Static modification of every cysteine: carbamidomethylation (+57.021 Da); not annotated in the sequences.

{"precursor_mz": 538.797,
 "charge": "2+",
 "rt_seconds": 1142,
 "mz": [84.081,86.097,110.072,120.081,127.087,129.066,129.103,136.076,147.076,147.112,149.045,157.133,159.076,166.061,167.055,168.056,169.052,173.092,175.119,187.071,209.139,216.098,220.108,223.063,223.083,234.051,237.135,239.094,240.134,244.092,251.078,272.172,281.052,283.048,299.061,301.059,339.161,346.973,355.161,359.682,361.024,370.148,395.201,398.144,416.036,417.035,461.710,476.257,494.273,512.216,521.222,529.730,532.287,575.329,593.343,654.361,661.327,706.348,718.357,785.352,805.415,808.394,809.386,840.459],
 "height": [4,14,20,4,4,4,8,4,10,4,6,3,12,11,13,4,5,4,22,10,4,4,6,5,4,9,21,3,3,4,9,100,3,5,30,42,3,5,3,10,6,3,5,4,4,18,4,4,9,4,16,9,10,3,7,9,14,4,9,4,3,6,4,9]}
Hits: {"VHGTVVPDPR": "almost certain"}
Modifications: none
Elemental formula: C47H77N15O14
Backbone bonds with an ion: 6 of 9
Protein match: Probable allantoicase (alc, Q0RQQ6)
Position in protein: 182-191
Organism: Frankia alni
Labelled peaks: imm H = 110.072, y1 = 175.119, a2 = 209.139, b2 = 237.135, y2 = 272.172, b4 = 395.201, b5-H2O = 476.257, b5 = 494.273, b6-H2O = 575.329, b6 = 593.343, b8 = 805.415, y8 = 840.459

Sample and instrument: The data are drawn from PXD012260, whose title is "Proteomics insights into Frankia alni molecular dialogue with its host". The analysed material came from Frankia alni ACN14a. The sample: strain: ACN14a. Digested with trypsin. Instrument of acquisition: Q Exactive.